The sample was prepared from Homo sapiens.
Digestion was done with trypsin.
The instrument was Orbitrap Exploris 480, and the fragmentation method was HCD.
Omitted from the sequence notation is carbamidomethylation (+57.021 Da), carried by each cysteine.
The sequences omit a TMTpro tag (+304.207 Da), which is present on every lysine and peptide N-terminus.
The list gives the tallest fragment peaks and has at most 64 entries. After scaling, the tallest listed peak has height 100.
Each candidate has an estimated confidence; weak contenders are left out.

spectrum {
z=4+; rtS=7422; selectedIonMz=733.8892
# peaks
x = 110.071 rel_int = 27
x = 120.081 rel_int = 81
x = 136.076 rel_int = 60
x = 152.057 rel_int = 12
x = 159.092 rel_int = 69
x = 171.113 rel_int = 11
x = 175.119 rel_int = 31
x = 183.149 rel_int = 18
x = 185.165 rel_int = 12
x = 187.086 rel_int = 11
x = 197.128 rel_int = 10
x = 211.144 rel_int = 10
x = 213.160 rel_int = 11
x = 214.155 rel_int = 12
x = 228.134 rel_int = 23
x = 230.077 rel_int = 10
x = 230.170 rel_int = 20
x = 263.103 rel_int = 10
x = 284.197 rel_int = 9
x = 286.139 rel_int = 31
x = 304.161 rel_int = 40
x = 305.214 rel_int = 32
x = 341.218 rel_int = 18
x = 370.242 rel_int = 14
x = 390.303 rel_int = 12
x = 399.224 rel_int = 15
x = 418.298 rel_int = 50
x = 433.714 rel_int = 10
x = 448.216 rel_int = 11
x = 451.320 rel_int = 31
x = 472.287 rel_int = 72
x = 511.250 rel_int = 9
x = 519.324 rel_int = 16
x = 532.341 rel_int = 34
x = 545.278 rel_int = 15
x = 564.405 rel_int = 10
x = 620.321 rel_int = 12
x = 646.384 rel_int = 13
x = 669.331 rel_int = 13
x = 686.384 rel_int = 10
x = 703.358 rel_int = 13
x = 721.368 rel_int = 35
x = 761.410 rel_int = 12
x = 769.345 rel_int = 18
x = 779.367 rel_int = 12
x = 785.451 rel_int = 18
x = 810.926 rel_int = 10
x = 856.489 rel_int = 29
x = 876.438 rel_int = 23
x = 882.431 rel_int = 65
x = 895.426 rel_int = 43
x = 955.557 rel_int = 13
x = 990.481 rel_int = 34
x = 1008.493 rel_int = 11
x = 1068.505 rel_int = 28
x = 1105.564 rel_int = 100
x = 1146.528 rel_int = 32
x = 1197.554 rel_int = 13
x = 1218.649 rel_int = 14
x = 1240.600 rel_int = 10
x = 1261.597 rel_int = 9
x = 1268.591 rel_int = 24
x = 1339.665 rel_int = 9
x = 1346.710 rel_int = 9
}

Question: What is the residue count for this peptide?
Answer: Residue count: 23.

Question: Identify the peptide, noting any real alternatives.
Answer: LNNDDNVDGLLVQLPLPEHIDER 99%

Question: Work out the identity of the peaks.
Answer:
ion	m/z
imm H	110.071
y1	175.119
int GLL	284.197
int DGL	286.139
y2	304.161
whole tag	305.214
int LVQ	341.218
a1	390.303
int DGLL	399.224
b1	418.298
y7^2+	448.216
b2	532.341
b3	646.384
y5	669.331
b4	761.410
b5	876.438
y7	895.426
b6	990.481
y9	1105.564
y10	1218.649
b9	1261.597
y11	1346.710
Another precursor seems to contribute: EGETYFDVVAVVDPVTR (3+, m/z 734.05): y4 472.287, b3 620.321, y6 686.384, b4 721.368, y7 785.451, y8 856.489, y9 955.557, b7 1146.528